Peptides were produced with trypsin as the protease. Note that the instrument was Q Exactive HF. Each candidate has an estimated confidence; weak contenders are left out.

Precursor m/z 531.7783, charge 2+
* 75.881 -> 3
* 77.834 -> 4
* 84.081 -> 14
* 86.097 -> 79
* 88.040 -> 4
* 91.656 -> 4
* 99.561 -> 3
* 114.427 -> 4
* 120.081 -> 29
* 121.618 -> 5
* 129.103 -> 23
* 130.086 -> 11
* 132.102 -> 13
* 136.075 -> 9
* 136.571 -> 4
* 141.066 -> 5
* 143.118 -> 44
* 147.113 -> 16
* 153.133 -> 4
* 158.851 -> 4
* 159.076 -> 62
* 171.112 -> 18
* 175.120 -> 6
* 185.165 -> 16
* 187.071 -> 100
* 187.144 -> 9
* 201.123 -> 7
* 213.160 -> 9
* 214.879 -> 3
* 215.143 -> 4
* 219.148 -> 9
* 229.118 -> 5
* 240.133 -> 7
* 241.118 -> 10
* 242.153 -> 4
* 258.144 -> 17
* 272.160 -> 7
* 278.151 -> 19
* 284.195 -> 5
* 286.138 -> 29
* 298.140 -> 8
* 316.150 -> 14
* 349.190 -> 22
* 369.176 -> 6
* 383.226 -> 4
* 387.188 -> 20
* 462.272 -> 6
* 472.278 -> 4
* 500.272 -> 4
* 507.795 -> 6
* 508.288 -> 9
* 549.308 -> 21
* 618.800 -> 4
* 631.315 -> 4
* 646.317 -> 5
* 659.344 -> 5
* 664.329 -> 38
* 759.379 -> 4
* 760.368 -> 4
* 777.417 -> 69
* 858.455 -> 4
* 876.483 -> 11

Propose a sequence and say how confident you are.
DAVLDSLAMK
Confidence: high, 99%

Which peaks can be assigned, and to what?
84.081 (imm(K-NH3)) | 86.097 (imm(L/I)) | 88.040 (a1) | 129.103 (y1-H2O) | 130.086 (y1-NH3) | 143.118 (int(AV-CO)) | 147.113 (y1) | 159.076 (a2) | 171.112 (int(AV)) | 185.165 (int(VL-CO)) | 187.071 (b2) | 201.123 (int(SL)) | 213.160 (int(VL)) | 229.118 (int(LD)) | 258.144 (a3) | 272.160 (int(SLA)) | 278.151 (y2) | 284.195 (int(AVL)) | 286.138 (b3) | 298.140 (int(LDS-H2O)) | 316.150 (int(LDS)) | 349.190 (y3) | 387.188 (int(DSLA)) | 462.272 (y4) | 549.308 (y5) | 646.317 (y6-H2O) | 664.329 (y6) | 777.417 (y7) | 876.483 (y8)

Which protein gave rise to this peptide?
LTD domain-containing protein (ASPBRDRAFT_61553, A0A1L9V2F2), residues 306 to 315.